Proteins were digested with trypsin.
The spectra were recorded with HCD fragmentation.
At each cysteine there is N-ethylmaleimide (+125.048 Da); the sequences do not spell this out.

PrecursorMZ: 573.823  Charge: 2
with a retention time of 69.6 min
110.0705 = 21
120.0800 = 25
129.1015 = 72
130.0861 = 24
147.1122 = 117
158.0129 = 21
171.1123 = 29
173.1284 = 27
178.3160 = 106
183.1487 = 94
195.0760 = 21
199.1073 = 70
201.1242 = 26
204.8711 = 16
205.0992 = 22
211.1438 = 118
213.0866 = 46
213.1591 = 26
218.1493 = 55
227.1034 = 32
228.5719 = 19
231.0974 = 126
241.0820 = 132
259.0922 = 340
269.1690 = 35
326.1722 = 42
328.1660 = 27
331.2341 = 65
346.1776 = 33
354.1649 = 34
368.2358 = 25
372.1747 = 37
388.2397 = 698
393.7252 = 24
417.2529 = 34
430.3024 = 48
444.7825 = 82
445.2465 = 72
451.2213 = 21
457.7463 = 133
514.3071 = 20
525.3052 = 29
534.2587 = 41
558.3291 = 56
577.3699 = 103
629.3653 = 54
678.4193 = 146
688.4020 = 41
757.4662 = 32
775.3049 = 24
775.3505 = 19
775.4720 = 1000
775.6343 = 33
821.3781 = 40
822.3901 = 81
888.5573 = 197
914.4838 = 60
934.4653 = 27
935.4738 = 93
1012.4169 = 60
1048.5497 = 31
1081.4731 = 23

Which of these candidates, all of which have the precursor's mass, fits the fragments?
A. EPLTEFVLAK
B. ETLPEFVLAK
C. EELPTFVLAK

Choice C, EELPTFVLAK. b and y ions matched: 6 for A, 6 for B and 12 for C.

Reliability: 99%
Interpreted peaks:
147.1122 → y1+
218.1493 → y2+
331.2341 → y3+
430.3024 → y4+
577.3699 → y5+
678.4193 → y6+
775.4720 → y7+
388.2397 → y7++
888.5573 → y8+
444.7825 → y8++
259.0922 → b2+
372.1747 → b3+
129.1015 → y1-H2O+
130.0861 → y1-NH3+
201.1242 → y2-NH3+
757.4662 → y7-H2O+
241.0820 → b2-H2O+
354.1649 → b3-H2O+
451.2213 → b4-H2O+
231.0974 → a2+
171.1123 → int. PT-CO
183.1487 → int. LP-CO
199.1073 → int. PT
211.1438 → int. LP
213.1591 → int. VL
328.1660 → int. PTF-H2O
346.1776 → int. PTF
445.2465 → int. PTFV
558.3291 → int. PTFVL
629.3653 → int. PTFVLA
120.0800 → imm(F)